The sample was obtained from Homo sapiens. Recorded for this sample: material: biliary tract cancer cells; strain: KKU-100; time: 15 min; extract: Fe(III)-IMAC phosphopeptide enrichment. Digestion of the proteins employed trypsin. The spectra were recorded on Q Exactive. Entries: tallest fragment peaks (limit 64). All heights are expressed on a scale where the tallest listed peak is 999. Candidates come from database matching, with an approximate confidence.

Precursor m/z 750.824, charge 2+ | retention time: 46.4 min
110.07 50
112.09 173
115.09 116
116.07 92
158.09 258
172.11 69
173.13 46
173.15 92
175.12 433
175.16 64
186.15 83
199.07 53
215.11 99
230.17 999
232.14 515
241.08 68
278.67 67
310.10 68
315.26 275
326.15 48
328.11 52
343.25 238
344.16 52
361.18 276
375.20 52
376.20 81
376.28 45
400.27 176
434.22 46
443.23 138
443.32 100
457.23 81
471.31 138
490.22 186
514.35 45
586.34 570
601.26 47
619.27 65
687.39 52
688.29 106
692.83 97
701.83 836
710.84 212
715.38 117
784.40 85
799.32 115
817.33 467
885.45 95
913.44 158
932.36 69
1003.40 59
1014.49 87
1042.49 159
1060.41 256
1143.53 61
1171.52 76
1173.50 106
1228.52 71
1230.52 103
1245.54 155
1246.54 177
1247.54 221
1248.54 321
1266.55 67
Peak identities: {"175.12": "y1", "232.14": "y2", "361.18": "y3", "490.22": "y4", "619.27": "y5", "343.25": "b1", "400.27": "b2", "471.31": "b3", "586.34": "b4", "715.38": "b5", "158.09": "y1-17", "215.11": "y2-17", "344.16": "y3-17", "601.26": "y5-18", "688.29": "y6-98", "817.33": "y7-98", "932.36": "y8-98", "1003.40": "y9-98", "1060.41": "y10-98", "784.40": "b6-98", "913.44": "b7-98", "1042.49": "b8-98", "1171.52": "b9-98", "315.26": "a1", "443.32": "a3", "687.39": "a5", "701.83": "parent-98(2+)", "112.09": "immonium R-17", "230.17": "intact tag"}
Proposed peptides:
- (tmt)-LGADES(ph)EEEGR - 99%
Mods: a TMT 6/10/11-plex tag on the N-terminus and phosphorylation on S6
Calculated mass: 1499.6344 Da
Backbone bonds with an ion: 10 of 10
Source protein: Nardilysin (NRDC, O43847)
Residues: 81-91
Organism: Homo sapiens
Observed mass: 1499.633 Da
Order taken from the database: none